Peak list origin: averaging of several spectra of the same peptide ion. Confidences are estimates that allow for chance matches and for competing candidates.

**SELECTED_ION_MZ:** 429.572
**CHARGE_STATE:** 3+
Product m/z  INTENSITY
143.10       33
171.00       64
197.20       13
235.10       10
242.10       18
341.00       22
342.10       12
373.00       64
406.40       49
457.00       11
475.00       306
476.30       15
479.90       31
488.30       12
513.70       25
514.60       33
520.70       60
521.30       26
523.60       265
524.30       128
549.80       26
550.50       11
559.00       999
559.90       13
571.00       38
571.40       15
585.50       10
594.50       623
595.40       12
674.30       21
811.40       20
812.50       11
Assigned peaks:
143.10	a2
171.00	b2
242.10	b3
373.00	y9+++
406.40	y6++
475.00	y7++
488.30	y4
523.60	y8++
549.80	y9-H2O++
559.00	y9++
571.00	b10++
594.50	y10++
674.30	y5
811.40	y6
812.50	y6 iso1
Best hit: VAAPHHWLLDK 99%
Formula: C61H91N17O14; Calculated mass: 1285.6931 Da; Intensity explained: 85%; Bond coverage: 8 of 10; Order not shown by the fragments: L8-D10

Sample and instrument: The sample under study is from Schizosaccharomyces pombe. Fragmentation = CID. Fragment tolerance: 0.5 m/z.